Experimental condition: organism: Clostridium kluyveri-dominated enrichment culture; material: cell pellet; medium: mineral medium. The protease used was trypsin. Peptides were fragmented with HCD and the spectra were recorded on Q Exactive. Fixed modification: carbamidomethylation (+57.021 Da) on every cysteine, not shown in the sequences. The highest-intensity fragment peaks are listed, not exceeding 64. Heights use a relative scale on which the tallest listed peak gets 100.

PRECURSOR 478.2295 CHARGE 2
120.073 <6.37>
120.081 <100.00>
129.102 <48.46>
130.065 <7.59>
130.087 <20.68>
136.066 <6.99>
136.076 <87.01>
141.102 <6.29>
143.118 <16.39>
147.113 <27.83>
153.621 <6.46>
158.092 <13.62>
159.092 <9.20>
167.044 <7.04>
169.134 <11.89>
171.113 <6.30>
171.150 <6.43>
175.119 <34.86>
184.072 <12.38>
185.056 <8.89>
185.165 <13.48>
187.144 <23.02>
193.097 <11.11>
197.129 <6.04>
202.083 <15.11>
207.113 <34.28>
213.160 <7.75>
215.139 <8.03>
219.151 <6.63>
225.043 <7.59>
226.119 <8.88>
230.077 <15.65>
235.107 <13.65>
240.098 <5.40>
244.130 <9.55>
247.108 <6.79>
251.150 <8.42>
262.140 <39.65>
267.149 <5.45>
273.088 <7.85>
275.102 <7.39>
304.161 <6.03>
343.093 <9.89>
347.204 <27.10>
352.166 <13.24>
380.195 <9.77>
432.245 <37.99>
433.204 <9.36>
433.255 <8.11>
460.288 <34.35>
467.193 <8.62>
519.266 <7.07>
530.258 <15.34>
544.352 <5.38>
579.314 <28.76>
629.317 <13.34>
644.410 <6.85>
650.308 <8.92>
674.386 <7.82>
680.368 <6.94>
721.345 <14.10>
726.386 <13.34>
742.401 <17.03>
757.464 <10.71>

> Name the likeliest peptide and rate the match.
NDFFGIDK - 98%

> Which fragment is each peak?
y1 at 147.113, y2 at 262.140, y4 at 432.245, y5 at 579.314, y6 at 726.386, b2 at 230.077, y1-H2O at 129.102, y1-NH3 at 130.087, y2-H2O at 244.130, a2 at 202.083, int(FFG) at 352.166, int(DFFG) at 467.193, Imm-F at 120.081

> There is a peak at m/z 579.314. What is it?
The ion observed at m/z 579.314 is y5. It represents the last 5 residues (FGIDK), charge 1+.

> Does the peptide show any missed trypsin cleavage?
Missed sites: 0.

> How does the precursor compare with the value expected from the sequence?
m/z calculated: 478.2296. Resulting error: -0.3 ppm.

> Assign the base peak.
What appears at m/z 120.081 is Imm-F, namely the immonium ion of phenylalanine.